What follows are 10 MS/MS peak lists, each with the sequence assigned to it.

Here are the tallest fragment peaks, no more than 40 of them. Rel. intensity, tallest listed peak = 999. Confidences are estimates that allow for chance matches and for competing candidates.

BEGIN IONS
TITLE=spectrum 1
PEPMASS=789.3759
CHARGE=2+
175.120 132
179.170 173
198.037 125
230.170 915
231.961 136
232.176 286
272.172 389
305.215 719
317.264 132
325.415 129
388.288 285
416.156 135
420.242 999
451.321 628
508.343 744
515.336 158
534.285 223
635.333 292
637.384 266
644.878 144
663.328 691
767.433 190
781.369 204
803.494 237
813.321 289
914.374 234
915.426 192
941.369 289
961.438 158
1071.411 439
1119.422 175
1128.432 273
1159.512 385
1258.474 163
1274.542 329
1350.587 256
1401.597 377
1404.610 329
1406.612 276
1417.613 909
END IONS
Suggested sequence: [+304.2071]-DNEC[+45.9877]EEGK[+304.2071] (good)
Organism: Mus musculus
Assigned peaks: {"451.321": "y1", "508.343": "y2", "637.384": "y3", "915.426": "y5", "420.242": "b1", "534.285": "b2", "663.328": "b3", "941.369": "b5", "635.333": "a3", "305.215": "intact tag"}

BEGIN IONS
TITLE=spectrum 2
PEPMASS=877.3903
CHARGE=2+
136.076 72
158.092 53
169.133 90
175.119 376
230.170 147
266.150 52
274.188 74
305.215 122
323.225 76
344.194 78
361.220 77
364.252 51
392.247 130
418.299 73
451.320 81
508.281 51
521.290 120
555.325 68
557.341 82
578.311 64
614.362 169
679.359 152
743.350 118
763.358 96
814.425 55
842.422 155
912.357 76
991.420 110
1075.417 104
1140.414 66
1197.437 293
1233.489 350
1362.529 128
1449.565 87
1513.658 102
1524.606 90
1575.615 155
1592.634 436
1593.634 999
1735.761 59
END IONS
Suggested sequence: [+304.2071]-SEGTYC[+45.9877]C[+45.9877]GPVSVR (good)
Organism: Mus musculus
Assigned peaks: {"175.119": "y1", "274.188": "y2", "361.220": "y3", "557.341": "y5", "614.362": "y6", "763.358": "y7", "912.357": "y8", "1075.417": "y9", "1233.489": "y11", "1362.529": "y12", "392.247": "b1", "521.290": "b2", "578.311": "b3", "679.359": "b4", "842.422": "b5", "991.420": "b6", "1140.414": "b7", "1197.437": "b8", "158.092": "y1-NH3", "344.194": "y3-NH3", "364.252": "a1", "814.425": "a5", "136.076": "imm Y", "305.215": "intact tag"}

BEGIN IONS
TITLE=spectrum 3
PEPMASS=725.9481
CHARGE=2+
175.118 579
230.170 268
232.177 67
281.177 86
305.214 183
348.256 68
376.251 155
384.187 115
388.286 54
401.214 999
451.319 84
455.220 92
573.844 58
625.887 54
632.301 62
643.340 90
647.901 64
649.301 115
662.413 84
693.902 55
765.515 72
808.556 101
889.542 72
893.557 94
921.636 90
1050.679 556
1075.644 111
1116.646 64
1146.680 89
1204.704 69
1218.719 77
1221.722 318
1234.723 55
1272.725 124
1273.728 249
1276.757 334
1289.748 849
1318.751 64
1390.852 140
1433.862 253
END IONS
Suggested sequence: [+304.2071]-AK[+304.2071]LEPER (good)
Modified residues: a TMTpro tag on the N-terminus and a TMTpro tag on K2 | Matched intensity: 43% | Organism: Mus musculus
Assigned peaks: {"175.118": "y1", "401.214": "y3", "643.340": "y5", "1075.644": "y6", "376.251": "b1", "808.556": "b2", "921.636": "b3", "1050.679": "b4", "384.187": "y3-NH3", "348.256": "a1", "305.214": "intact tag"}

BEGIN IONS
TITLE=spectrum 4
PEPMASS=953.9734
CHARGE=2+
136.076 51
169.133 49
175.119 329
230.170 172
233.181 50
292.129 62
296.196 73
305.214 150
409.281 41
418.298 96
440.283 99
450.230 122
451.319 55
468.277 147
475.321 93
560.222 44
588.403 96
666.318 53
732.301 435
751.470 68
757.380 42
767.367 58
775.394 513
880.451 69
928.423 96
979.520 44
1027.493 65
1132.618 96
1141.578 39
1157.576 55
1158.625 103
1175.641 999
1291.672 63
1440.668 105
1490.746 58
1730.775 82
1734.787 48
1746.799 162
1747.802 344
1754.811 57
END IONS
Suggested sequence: [+304.2071]-YC[+45.9877]DPVVLTYQAER (good)
Organism: Mus musculus
Assigned peaks: {"175.119": "y1", "666.318": "y5", "767.367": "y6", "880.451": "y7", "979.520": "y8", "1175.641": "y10", "468.277": "b1", "732.301": "b3", "928.423": "b5", "1027.493": "b6", "1158.625": "y10-NH3", "440.283": "a1", "292.129": "int. YQ", "296.196": "int. PVV", "409.281": "int. PVVL", "136.076": "imm Y", "305.214": "intact tag"}

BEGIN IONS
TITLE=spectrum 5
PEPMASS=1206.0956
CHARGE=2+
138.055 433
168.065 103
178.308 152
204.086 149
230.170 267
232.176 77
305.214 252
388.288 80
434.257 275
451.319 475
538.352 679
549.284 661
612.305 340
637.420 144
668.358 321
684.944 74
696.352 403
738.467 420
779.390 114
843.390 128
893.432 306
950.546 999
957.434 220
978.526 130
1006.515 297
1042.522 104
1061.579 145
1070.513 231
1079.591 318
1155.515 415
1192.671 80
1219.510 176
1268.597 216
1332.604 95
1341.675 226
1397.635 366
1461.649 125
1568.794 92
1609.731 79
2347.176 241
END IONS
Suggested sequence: [+304.2071]-EDFM[+15.9949]NIC[+45.9877]IEPDTVSK[+304.2071] (good)
Organism: Mus musculus
Assigned peaks: {"451.319": "y1", "538.352": "y2", "637.420": "y3", "738.467": "y4", "950.546": "y6", "1079.591": "y7", "1192.671": "y8", "1341.675": "y9", "1568.794": "y11", "434.257": "b1", "549.284": "b2", "696.352": "b3", "843.390": "b4", "957.434": "b5", "1070.513": "b6", "1219.510": "b7", "1332.604": "b8", "1461.649": "b9", "1061.579": "y7-H2O", "779.390": "b4-CH4SO", "893.432": "b5-CH4SO", "1006.515": "b6-CH4SO", "1155.515": "b7-CH4SO", "1268.597": "b8-CH4SO", "1397.635": "b9-CH4SO", "668.358": "a3", "1042.522": "a6", "305.214": "intact tag"}

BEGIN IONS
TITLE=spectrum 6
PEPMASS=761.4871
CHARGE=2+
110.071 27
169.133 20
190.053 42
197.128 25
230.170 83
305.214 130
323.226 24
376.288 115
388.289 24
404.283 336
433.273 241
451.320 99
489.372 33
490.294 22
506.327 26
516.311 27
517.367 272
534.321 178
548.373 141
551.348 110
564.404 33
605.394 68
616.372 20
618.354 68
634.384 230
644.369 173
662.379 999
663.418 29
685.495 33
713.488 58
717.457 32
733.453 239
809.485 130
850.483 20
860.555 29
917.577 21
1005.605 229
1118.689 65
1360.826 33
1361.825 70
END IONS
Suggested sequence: [+304.2071]-VLPVFGGPK[+304.2071] (firm)
Modified residues: a TMTpro tag on the N-terminus and a TMTpro tag on K9 | Matched intensity: 39% | Organism: Mus musculus
Assigned peaks: {"451.320": "y1", "548.373": "y2", "605.394": "y3", "809.485": "y5", "1005.605": "y7", "1118.689": "y8", "404.283": "b1", "517.367": "b2", "713.488": "b4", "860.555": "b5", "917.577": "b6", "376.288": "a1", "489.372": "a2", "685.495": "a4", "305.214": "intact tag"}

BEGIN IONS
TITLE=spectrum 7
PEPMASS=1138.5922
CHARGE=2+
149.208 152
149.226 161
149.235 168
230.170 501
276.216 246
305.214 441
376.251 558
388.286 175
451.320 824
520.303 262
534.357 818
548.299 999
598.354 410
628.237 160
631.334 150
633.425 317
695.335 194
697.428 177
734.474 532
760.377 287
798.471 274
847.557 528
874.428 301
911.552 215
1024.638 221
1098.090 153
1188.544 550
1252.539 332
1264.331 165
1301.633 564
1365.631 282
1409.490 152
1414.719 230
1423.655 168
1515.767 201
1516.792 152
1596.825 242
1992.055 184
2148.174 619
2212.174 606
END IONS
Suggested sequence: [+304.2071]-AGDM[+15.9949]ENAENILTVM[+15.9949]K[+304.2071] (firm)
Modified residues: a TMTpro tag on the N-terminus, oxidation on M4, oxidation on M14 and a TMTpro tag on K15 | Matched intensity: 71% | Organism: Mus musculus
Assigned peaks: {"451.320": "y1", "598.354": "y2", "697.428": "y3", "798.471": "y4", "911.552": "y5", "1024.638": "y6", "376.251": "b1", "548.299": "b3", "695.335": "b4", "1252.539": "b9", "1365.631": "b10", "534.357": "y2-CH4SO", "633.425": "y3-CH4SO", "734.474": "y4-CH4SO", "847.557": "y5-CH4SO", "631.334": "b4-CH4SO", "760.377": "b5-CH4SO", "874.428": "b6-CH4SO", "1188.544": "b9-CH4SO", "1301.633": "b10-CH4SO", "1414.719": "b11-CH4SO", "1515.767": "b12-CH4SO", "520.303": "a3", "305.214": "intact tag"}

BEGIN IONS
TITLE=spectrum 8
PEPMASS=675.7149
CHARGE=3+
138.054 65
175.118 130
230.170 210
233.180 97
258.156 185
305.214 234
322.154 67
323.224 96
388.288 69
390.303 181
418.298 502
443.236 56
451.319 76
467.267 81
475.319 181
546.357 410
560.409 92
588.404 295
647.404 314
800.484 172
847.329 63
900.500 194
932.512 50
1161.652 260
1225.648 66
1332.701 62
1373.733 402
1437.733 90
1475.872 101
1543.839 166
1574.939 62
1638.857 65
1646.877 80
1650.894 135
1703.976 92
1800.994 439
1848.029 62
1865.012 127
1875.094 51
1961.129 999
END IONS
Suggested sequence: [+304.2071]-LGLPDENK[+304.2071]VEM[+15.9949]R (firm)
Modified residues: a TMTpro tag on the N-terminus, a TMTpro tag on K8 and oxidation on M11 | Matched intensity: 46% | Organism: Mus musculus
Assigned peaks: {"175.118": "y1", "322.154": "y2", "1225.648": "y7", "1437.733": "y9", "418.298": "b1", "475.319": "b2", "588.404": "b3", "800.484": "b5", "1475.872": "b8", "1574.939": "b9", "1703.976": "b10", "258.156": "y2-CH4SO", "1161.652": "y7-CH4SO", "1373.733": "y9-CH4SO", "1543.839": "y11-CH4SO", "390.303": "a1", "560.409": "a3", "305.214": "intact tag"}

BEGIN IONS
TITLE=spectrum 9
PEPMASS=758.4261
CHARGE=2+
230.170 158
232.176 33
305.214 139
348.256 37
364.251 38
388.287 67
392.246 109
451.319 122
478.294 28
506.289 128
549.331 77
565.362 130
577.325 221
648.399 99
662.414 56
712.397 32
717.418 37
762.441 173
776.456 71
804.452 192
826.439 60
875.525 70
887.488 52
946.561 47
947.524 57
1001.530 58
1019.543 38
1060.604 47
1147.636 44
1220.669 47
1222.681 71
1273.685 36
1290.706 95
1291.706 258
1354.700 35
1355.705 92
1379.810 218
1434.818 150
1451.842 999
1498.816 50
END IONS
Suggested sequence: [+304.2071]-SNALNM[+15.9949]NK[+304.2071] (firm)
Modified residues: a TMTpro tag on the N-terminus, oxidation on M6 and a TMTpro tag on K8 | Matched intensity: 42% | Organism: Mus musculus
Assigned peaks: {"451.319": "y1", "565.362": "y2", "712.397": "y3", "826.439": "y4", "392.246": "b1", "506.289": "b2", "577.325": "b3", "804.452": "b5", "648.399": "y3-CH4SO", "762.441": "y4-CH4SO", "875.525": "y5-CH4SO", "946.561": "y6-CH4SO", "1060.604": "y7-CH4SO", "887.488": "b6-CH4SO", "1001.530": "b7-CH4SO", "364.251": "a1", "478.294": "a2", "549.331": "a3", "776.456": "a5", "305.214": "intact tag"}

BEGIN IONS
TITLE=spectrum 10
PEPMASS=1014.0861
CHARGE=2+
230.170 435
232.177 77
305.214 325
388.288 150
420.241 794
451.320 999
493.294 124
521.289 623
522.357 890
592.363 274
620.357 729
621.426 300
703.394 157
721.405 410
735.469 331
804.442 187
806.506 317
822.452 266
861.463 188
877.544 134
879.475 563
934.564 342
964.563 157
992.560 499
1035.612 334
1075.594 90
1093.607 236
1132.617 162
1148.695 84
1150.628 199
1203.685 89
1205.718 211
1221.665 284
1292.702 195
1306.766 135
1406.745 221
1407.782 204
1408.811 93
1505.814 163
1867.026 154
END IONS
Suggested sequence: [+304.2071]-DTVTTGLTGAANVAK[+304.2071] (firm)
Modified residues: a TMTpro tag on the N-terminus and a TMTpro tag on K15 | Matched intensity: 90% | Organism: Mus musculus
Assigned peaks: {"451.320": "y1", "522.357": "y2", "621.426": "y3", "735.469": "y4", "806.506": "y5", "877.544": "y6", "934.564": "y7", "1035.612": "y8", "1148.695": "y9", "1205.718": "y10", "1306.766": "y11", "420.241": "b1", "521.289": "b2", "620.357": "b3", "721.405": "b4", "822.452": "b5", "879.475": "b6", "992.560": "b7", "1093.607": "b8", "1150.628": "b9", "1221.665": "b10", "1292.702": "b11", "1406.745": "b12", "1505.814": "b13", "703.394": "b4-H2O", "804.442": "b5-H2O", "861.463": "b6-H2O", "1075.594": "b8-H2O", "1132.617": "b9-H2O", "493.294": "a2", "592.363": "a3", "964.563": "a7", "305.214": "intact tag"}

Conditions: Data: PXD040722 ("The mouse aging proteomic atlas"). Taxon: Mus musculus. The peptides come from proteins digested with trypsin. Analysis was carried out on Orbitrap Fusion Lumos.